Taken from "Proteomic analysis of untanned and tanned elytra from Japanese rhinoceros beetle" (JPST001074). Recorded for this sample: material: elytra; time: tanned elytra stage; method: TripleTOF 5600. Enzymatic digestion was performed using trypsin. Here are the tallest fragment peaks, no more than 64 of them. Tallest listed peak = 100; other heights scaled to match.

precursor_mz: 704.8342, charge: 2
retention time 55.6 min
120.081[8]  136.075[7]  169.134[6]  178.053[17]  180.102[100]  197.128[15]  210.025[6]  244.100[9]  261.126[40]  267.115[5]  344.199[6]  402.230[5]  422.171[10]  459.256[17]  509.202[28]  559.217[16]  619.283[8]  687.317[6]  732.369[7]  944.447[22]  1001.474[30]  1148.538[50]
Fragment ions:
m/z 402.230: y4
m/z 459.256: y5
m/z 619.283: y6
m/z 732.369: y7
m/z 944.447: y9
m/z 1001.474: y10
m/z 1148.538: y11
m/z 261.126: b2
m/z 197.128: b2-CH4SO
m/z 344.199: b3-CH4SO
m/z 120.081: imm(F)
Best hit: IM(ox)FGPDIC(cam)GPGTK
P(correct): 99%
Modifications: oxidation on M2 and carbamidomethylation on C8
Share of listed intensity explained: 50%
Measured neutral mass: 1407.654 Da
Peptide ends: one end was not made by the enzyme
Residues whose order the peaks leave open: I1-M2, P5-D6, P10-K13